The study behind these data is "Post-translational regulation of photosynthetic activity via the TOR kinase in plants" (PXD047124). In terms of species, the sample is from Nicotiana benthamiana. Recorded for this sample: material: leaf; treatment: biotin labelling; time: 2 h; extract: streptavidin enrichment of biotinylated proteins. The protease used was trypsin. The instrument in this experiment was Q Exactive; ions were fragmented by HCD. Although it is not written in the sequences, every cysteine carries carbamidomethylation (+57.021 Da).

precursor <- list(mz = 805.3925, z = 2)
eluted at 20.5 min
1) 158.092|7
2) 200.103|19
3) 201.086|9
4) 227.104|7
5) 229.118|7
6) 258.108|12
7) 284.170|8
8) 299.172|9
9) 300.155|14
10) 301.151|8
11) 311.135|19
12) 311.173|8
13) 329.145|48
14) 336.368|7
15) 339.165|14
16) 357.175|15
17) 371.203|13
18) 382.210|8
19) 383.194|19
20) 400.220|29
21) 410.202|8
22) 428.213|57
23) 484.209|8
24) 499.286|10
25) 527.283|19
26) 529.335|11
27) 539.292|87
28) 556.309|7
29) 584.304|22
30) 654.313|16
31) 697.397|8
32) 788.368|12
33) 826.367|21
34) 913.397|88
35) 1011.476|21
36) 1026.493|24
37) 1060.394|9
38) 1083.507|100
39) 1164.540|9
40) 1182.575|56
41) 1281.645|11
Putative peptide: AGAEVVGISGDDPASHK
Chance of being right: 99%
Not ruled out: nothing close
Modified residues: none | Elemental formula: C67H108N20O26 | Calculated mass: 1608.7744 Da | Error: -2.4 ppm | Cleavages seen: 11 of 16 | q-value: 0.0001 | Observed mass: 1608.770 Da
Explained peaks: b(3) at 200.103; int(AE) at 201.086; int(EV) at 229.118; int(GAE) at 258.108; y(2) at 284.170; int(AEV) at 300.155; a(4) at 301.151; b(4)-H2O at 311.135; b(4) at 329.145; int(GAEV) at 357.175; y(3) at 371.203; a(5) at 400.220; b(5)-H2O at 410.202; b(5) at 428.213; a(6) at 499.286; b(6) at 527.283; y(5) at 539.292; a(7) at 556.309; b(7) at 584.304; y(6) at 654.313; y(8) at 826.367; y(9) at 913.397; y(10) at 1026.493; y(11) at 1083.507; y(12) at 1182.575; y(13) at 1281.645